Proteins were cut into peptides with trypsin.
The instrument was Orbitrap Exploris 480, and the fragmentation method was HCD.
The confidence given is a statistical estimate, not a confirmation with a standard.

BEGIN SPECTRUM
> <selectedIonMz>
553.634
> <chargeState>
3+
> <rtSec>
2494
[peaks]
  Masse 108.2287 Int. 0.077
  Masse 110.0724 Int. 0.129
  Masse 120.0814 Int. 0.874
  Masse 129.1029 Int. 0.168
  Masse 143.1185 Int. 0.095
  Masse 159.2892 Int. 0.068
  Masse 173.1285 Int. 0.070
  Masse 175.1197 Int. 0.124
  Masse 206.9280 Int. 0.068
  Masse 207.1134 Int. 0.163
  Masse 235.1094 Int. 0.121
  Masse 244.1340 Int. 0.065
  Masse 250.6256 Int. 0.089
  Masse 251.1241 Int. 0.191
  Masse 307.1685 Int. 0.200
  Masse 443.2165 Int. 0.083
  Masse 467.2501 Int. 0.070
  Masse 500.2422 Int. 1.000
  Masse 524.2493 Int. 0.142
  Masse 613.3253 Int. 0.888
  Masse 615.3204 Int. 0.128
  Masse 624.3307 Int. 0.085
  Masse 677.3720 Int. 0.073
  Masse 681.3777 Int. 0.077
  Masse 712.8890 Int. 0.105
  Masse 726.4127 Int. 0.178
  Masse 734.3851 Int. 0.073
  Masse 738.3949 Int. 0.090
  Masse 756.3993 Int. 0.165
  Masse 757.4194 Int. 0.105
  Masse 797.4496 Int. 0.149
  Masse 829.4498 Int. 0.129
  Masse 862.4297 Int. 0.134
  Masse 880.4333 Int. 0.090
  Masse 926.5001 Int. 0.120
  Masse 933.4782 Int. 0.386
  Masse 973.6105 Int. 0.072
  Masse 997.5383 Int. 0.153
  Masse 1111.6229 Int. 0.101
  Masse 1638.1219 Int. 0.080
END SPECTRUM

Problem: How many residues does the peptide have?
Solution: The peptide is 15 residues long.

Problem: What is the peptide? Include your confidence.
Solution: FSADKLAEAILGHMR
Match confidence: very high, 99%
Close rivals: nothing close

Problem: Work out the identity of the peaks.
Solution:
ion	m/z
y1+	175.1197
y3+	443.2165
y4+	500.2422
y4++	250.6256
y5+	613.3253
y5++	307.1685
y6+	726.4127
y7+	797.4496
y8+	926.5001
y9+	997.5383
y13++	712.8890
y14++	756.3993
b2+	235.1094
b8+	862.4297
b9+	933.4782
b13++	677.3720
b14-NH3++	734.3851
a2+	207.1134
immonium H	110.0724
immonium F	120.0814

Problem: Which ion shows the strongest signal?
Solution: The ion at m/z 500.2422 is y4+, corresponding to the last 4 residues (GHMR), charge 1+.

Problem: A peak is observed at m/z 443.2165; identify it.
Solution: The peak at m/z 443.2165 belongs to y3+, i.e. the last 3 residues (HMR), charge 1+.

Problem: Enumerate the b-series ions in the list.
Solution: b2, b8, b9 and b13.

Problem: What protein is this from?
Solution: Curli production assembly/transport component CsgG (C3Y92_04135, A0A4P6HH83, Solidesulfovibrio carbinolicus), residues 399 to 413.